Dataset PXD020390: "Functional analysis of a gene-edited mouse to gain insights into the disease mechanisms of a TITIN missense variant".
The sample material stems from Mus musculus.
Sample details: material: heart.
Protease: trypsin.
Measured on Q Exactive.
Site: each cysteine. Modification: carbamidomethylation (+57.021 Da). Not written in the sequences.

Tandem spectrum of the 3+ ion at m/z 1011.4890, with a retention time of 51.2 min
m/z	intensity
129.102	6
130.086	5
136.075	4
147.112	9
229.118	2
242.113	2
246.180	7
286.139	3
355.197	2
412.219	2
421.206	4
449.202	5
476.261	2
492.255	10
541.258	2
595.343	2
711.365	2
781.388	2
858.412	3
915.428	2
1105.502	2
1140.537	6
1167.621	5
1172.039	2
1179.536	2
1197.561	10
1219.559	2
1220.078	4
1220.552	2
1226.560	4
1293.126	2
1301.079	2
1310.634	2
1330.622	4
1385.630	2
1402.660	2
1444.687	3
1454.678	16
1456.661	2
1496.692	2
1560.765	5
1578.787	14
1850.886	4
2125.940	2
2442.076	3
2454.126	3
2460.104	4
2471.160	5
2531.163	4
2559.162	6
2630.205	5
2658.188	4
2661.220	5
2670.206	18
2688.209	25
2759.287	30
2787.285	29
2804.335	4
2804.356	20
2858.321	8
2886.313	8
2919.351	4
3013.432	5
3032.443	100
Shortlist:
#1 IDGYIISYREEDQPADRWTEYSVVK 99%
Formula: C136H202N34O45
Calculated monoisotopic mass: 3031.4563 Da
Source protein: Titin (Ttn, A2ASS6)
Protein positions: 20619-20643
Taxon: Mus musculus
Precursor neutral mass: 3031.445 Da
Interpreted peaks: 147.11: y1 +K; 246.18: y2 +V; 595.34: y5 +YSV; 1167.62: y9; 1578.79: y13; 2471.16: y20; 2804.36: y23 +GYI; 1402.66: y23++; 2919.35: y24 +D; 229.12: b2 +ID; 286.14: b3 +G; 449.20: b4 +Y; 1454.68: b12; 1219.56: b20++; 2688.21: b22 +YS; 2787.29: b23 +V; 129.10: y1-H2O; 130.09: y1-NH3; 1560.77: y13-H2O; 781.39: y13-NH3++; 2454.13: y20-NH3; 2670.21: b22-H2O; 1385.63: b23-NH3++; 421.21: a4; 2759.29: a23; 3032.44: precursor; 136.08: imm(Y)